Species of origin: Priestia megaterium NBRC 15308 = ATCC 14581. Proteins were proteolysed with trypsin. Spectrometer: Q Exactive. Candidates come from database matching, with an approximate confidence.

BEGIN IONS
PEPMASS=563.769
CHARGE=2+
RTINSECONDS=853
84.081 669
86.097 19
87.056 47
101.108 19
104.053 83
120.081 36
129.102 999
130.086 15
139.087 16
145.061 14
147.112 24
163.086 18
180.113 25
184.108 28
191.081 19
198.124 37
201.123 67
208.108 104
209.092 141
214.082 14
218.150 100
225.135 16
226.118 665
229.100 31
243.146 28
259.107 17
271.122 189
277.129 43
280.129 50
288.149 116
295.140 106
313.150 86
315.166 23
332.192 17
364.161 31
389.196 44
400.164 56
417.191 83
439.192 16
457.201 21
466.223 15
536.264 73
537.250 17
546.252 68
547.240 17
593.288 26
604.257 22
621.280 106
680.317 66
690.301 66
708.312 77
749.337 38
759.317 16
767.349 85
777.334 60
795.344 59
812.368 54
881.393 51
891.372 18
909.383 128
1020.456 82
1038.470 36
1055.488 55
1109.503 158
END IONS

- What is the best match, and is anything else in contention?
  MREFGSSNKA
Confidence: almost certain
Competing matches: none

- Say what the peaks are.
  imm(K-NH3) at 84.081, b2-NH3 at 271.122, b8 at 909.383, b2 at 288.149, b5 at 621.280, y2 at 218.150, a7 at 767.349, imm(M) at 104.053, b3 at 417.191, b9-NH3 at 1020.456, b6 at 708.312, b4-H2O at 546.252, y2-NH3 at 201.123, a6 at 680.317, b6-H2O at 690.301, b7-H2O at 777.334, b7 at 795.344, b3-NH3 at 400.164, a8 at 881.393, imm(N) at 87.056, a3 at 389.196, imm(F) at 120.081, a5 at 593.288, y3-NH3 at 315.166, b5-NH3 at 604.257, imm(K) at 101.108, b8-H2O at 891.372, y3 at 332.192

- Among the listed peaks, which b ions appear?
  b2, b3, b5, b6, b7 and b8.

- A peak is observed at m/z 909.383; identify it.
  The peak at m/z 909.383 is the ion b8, which here means the first 8 residues (MREFGSSN), charge 1+.